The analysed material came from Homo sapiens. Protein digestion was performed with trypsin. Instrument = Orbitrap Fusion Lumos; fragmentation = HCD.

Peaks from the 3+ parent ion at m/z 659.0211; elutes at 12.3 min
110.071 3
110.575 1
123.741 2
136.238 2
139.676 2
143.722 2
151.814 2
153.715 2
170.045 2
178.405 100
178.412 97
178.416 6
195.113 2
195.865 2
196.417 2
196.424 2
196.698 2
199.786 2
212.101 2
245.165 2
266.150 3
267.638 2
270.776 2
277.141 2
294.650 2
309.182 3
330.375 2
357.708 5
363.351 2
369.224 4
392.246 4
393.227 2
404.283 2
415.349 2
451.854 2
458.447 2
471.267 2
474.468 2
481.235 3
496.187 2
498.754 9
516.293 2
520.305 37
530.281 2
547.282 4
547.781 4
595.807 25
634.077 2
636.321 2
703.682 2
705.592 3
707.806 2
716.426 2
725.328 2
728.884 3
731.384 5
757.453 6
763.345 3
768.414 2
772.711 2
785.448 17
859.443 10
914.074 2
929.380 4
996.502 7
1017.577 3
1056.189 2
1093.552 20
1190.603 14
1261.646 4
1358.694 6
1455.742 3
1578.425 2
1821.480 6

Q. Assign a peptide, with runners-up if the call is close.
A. (+304.21)-SQPPAPPHQNTFPPR
How sure: 99%

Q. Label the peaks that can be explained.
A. {"H immonium": 110.071, "internal PPA": 266.150, "y3": 369.224, "b1": 392.246, "y8^2+": 498.754, "y4": 516.293, "b2": 520.305, "y9^2+": 547.282, "y9^2+ iso1": 547.781, "y10^2+": 595.807, "y6": 731.384, "a5": 757.453, "b5-NH3": 768.414, "b5": 785.448, "y7": 859.443, "y8": 996.502, "y9": 1093.552, "y10": 1190.603, "y11": 1261.646, "y13": 1455.742}

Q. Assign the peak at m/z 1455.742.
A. The signal at m/z 1455.742 corresponds to y13, namely the last 13 residues (PPAPPHQNTFPPR), charge 1+.